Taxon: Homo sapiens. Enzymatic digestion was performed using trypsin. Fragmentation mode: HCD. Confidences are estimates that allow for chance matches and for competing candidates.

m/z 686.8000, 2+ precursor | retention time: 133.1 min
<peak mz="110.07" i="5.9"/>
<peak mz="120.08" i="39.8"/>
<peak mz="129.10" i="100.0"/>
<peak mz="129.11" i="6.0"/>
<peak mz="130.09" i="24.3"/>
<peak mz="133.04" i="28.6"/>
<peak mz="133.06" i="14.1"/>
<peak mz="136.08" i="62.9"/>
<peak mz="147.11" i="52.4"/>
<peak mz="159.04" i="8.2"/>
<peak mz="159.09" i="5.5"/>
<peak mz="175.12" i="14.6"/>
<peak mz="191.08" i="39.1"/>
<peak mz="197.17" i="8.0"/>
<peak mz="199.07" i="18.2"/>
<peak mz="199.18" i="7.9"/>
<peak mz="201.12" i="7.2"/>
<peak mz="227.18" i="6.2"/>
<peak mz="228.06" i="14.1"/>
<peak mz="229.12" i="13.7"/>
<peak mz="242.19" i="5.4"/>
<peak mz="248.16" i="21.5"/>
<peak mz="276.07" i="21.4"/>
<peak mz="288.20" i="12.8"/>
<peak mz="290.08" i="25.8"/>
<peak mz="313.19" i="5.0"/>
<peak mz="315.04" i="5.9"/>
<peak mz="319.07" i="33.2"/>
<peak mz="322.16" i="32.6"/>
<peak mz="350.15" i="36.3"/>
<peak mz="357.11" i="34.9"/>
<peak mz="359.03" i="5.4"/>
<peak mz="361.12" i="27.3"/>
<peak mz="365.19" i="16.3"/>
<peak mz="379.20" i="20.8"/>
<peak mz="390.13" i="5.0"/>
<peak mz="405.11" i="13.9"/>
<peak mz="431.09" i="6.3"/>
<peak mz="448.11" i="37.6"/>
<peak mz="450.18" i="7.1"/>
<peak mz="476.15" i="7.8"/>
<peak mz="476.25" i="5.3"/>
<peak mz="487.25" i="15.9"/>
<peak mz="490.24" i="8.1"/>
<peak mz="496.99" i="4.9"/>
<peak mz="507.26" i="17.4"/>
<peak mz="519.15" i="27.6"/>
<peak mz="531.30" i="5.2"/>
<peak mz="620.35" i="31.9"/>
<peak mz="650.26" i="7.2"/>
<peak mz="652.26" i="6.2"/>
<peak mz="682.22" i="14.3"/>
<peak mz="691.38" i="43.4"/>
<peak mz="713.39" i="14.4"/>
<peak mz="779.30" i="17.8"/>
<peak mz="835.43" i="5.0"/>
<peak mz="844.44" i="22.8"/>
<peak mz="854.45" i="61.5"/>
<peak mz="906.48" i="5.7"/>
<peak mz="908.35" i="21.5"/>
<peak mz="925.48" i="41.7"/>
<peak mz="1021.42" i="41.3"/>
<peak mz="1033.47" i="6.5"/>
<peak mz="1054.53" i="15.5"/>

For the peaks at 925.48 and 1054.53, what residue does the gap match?
That is a gap of 129.05, so it matches glutamate (E) (residue mass 129.04).

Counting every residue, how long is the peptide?
It contains 11 residues.

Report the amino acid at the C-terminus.
Lysine [K].

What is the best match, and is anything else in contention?
(carb)-DC(cam)EAYALQMTK (confidence 99%)

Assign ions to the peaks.
129.10 y1-H2O, 130.09 y1-NH3, 133.04 imm. C(cam), 136.08 imm. Y, 147.11 y1, 159.04 b1, 248.16 y2, 290.08 internal-C(cam)E, 313.19 internal-ALQ, 319.07 b2, 361.12 internal-C(cam)EA, 379.20 y3, 448.11 b3, 490.24 y4-NH3, 507.26 y4, 519.15 b4, 620.35 y5, 682.22 b5, 691.38 y6, 854.45 y7, 925.48 y8, 1054.53 y9

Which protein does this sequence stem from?
Exosome RNA helicase MTR4 (MTREX, P42285), residues 398 to 408.

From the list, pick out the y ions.
y1, y2, y3, y4, y5, y6, y7, y8 and y9.